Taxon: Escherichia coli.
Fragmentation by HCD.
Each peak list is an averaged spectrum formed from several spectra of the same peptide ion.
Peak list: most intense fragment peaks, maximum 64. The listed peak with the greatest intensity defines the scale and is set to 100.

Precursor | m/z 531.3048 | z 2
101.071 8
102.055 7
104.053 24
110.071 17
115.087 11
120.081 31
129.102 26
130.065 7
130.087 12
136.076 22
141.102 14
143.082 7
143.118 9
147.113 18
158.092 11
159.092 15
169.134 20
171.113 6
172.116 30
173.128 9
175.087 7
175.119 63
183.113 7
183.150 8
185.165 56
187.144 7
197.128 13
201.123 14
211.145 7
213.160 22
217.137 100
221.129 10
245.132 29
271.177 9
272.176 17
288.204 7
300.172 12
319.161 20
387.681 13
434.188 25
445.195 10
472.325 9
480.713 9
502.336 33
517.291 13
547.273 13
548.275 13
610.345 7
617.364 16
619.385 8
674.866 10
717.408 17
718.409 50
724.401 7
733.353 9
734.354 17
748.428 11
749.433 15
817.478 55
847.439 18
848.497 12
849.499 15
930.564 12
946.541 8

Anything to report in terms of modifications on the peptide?
Negative.

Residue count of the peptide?
9 residues long.

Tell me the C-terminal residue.
R, that is, arginine.

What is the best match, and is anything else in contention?
MLVTDLTLR
Conf.: 99%
Competing matches: nothing close

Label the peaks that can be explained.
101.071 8 none
102.055 7 none
104.053 24 Imm-M
110.071 17 none
115.087 11 none
120.081 31 none
129.102 26 none
130.065 7 none
130.087 12 none
136.076 22 none
141.102 14 none
143.082 7 none
143.118 9 none
147.113 18 none
158.092 11 y1-NH3
159.092 15 none
169.134 20 none
171.113 6 none
172.116 30 none
173.128 9 none
175.087 7 none
175.119 63 y1
183.113 7 none
183.150 8 none
185.165 56 none
187.144 7 none
197.128 13 none
201.123 14 none
211.145 7 none
213.160 22 none
217.137 100 a2
221.129 10 none
245.132 29 b2
271.177 9 y2-NH3
272.176 17 none
288.204 7 y2
300.172 12 none
319.161 20 none
387.681 13 none
434.188 25 none
445.195 10 none
472.325 9 none
480.713 9 none
502.336 33 y4
517.291 13 none
547.273 13 none
548.275 13 none
610.345 7 none
617.364 16 y5
619.385 8 none
674.866 10 none
717.408 17 none
718.409 50 y6
724.401 7 none
733.353 9 none
734.354 17 none
748.428 11 none
749.433 15 none
817.478 55 y7
847.439 18 none
848.497 12 none
849.499 15 none
930.564 12 y8
946.541 8 none